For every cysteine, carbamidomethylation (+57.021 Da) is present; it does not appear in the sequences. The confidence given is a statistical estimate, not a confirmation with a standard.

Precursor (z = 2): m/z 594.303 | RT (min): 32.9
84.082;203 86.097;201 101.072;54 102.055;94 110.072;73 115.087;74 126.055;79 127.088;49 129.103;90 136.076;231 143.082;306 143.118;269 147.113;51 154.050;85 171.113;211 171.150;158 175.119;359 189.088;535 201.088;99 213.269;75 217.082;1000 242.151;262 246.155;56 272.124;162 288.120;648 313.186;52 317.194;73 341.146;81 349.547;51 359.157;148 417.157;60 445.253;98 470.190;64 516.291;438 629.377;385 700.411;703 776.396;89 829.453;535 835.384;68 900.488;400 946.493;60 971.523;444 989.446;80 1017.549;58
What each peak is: 86.097 immonium L/I, 101.072 immonium Q, 102.055 immonium E, 115.087 internal-AA-CO, 143.082 internal-AA, 175.119 y1, 189.088 a2, 201.088 internal-EA, 217.082 b2, 246.155 y2, 272.124 internal-EAA, 288.120 b3, 313.186 internal-LAQ, 317.194 y3, 341.146 b4-H2O, 359.157 b4, 445.253 y4, 470.190 b5-H2O, 516.291 y5, 629.377 y6, 700.411 y7, 829.453 y8, 900.488 y9, 971.523 y10
Likeliest peptide: SEAAEALAQAAR
P(correct): 0.99
Formula: C48H82N16O19
Theoretical neutral mass: 1186.5942 Da
Backbone bonds with an ion: 10 of 11
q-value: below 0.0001

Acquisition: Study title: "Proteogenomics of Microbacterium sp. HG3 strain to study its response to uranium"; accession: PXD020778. The sample is from Microbacterium sp. Recorded for this sample: strain: HG3. Enzymatic digestion was performed using trypsin. The instrument was Q Exactive HF.